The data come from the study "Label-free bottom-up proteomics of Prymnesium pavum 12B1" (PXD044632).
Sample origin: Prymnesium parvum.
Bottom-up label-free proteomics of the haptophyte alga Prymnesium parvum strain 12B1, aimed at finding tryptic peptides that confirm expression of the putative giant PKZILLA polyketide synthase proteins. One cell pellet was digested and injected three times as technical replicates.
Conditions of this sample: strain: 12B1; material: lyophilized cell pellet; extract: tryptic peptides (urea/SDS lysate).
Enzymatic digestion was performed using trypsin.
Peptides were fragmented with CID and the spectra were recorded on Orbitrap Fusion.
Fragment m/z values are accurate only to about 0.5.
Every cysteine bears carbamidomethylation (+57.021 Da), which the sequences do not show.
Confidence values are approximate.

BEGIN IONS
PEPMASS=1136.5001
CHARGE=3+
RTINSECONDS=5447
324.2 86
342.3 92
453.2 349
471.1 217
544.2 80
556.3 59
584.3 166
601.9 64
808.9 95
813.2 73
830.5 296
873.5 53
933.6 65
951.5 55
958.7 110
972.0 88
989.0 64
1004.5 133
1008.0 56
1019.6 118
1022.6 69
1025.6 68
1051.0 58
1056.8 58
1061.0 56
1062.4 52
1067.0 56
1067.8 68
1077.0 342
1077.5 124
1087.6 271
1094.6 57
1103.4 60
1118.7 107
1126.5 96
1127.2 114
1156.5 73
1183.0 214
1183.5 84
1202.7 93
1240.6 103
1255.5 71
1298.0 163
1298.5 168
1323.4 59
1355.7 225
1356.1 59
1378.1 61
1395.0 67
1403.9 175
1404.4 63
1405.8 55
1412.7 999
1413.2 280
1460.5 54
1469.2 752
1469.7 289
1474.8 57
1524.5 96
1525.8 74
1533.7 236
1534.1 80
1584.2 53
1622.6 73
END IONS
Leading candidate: [Formyl]-PDTELNDDDLVDYEEDEAVDEKPSEEIKK (confidence 90%)
Elemental formula: C143H219N33O63 | Precursor mass error: -4.8 ppm | Share of listed intensity explained: 63% | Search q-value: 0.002 | Protein match: RNA helicase (AB1Y20_005435, A0AB34J456) | Residues: 2-30 | Taxon: Prymnesium parvum | Order not shown by the fragments: P1-D2, T3-E4, N6-D7, Y13-E14, D16-V19, P23-K29
Peaks accounted for: 830.5 y7, 958.7 y8, 1087.6 y9, 544.2 y9 2+, 1202.7 y10, 601.9 y10 2+, 808.9 y14 2+, 873.5 y15 2+, 1019.6 y17 2+, 1077.0 y18 2+, 1126.5 y19 2+, 1183.0 y20 2+, 1240.6 y21 2+, 1298.5 y22 2+, 1412.7 y24 2+, 1469.2 y25 2+, 1584.2 y27 2+, 471.1 b4, 584.3 b5, 813.2 b7, 1156.5 b10, 1255.5 b11, 1103.4 b19 2+, 324.2 b3-H2O, 453.2 b4-H2O, 556.3 a5, 1355.7 y23 2+ or y12-NH3, 1533.7 b13 or y26 2+